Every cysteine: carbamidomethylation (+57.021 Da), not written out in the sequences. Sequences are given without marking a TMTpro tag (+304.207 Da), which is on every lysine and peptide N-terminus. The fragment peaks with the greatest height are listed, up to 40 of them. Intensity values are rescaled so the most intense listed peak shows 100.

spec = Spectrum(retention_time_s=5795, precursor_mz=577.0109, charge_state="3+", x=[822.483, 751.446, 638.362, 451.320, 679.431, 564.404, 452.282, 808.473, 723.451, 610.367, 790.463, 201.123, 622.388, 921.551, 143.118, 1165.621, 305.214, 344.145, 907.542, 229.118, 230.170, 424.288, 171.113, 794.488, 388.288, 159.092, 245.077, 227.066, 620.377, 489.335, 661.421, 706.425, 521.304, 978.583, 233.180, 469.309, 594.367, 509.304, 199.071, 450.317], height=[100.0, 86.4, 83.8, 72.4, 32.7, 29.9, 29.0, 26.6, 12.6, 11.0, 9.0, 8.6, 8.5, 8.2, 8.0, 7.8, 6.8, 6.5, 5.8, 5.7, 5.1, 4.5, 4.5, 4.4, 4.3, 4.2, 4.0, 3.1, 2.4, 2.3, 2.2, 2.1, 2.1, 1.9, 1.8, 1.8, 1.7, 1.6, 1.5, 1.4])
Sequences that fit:
1. FWLAVEDLK [99%]
Modified residues: only the fixed ones; Chemical formula: C71[13C]14H131N13[15N]4O20; Theoretical neutral mass: 1728.0107 Da; Error: +0.1 ppm; Backbone bonds with an ion: 8 of 8; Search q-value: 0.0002; Neutral mass: 1728.011 Da
Annotated peaks:
143.12: int(AV-CO)
159.09: imm W
171.11: int(AV)
201.12: int(VE-CO)
227.07: int(ED-H2O)
229.12: int(VE)
245.08: int(ED)
305.21: whole tag
344.15: int(VED)
424.29: a(1)
451.32: y(1)
452.28: b(1)
564.40: y(2)
610.37: a(2)
638.36: b(2)
661.42: y(3)-H2O
679.43: y(3)
723.45: a(3)
751.45: b(3)
790.46: y(4)-H2O
794.49: a(4)
808.47: y(4)
822.48: b(4)
907.54: y(5)
921.55: b(5)
978.58: y(6)
1165.62: b(7)

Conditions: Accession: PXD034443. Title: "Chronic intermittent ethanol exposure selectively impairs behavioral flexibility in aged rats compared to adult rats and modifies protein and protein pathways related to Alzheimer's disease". The biological material was derived from Rattus norvegicus. Sample conditions: material: hippocampus; time: young adult (8 weeks old at start); tmt mix: ethanol gavage and water gavage rats; fraction: 16. Digestion enzyme: trypsin. Which instrument? Q Exactive HF.